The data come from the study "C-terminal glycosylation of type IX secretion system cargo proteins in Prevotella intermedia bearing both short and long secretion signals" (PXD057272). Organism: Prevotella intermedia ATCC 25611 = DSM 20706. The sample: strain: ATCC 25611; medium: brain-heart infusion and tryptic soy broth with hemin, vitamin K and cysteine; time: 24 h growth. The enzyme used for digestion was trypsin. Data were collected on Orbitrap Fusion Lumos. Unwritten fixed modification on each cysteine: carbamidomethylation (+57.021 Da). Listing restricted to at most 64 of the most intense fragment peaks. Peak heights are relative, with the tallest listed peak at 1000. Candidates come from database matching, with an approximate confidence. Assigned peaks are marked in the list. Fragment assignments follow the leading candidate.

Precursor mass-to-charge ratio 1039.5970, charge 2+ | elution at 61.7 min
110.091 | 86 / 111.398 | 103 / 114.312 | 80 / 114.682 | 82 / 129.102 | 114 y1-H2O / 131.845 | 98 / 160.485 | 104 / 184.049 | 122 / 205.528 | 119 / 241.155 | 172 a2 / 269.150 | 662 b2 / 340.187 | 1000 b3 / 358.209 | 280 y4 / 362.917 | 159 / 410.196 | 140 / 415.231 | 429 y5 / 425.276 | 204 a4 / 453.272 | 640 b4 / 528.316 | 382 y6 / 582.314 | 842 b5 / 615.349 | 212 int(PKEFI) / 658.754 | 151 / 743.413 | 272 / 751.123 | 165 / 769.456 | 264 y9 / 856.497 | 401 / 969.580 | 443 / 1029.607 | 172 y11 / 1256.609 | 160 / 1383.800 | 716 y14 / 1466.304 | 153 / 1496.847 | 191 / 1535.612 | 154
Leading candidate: (+26)-IEALEIPKEFIGAIIGPGGK (prob. 0.90)
Precursor error: -1.4 ppm
Backbone bonds with an ion: 10 of 19
Protein: Polyribonucleotide nucleotidyltransferase (pnp, A0A2G9IGZ6)
Location: 565-584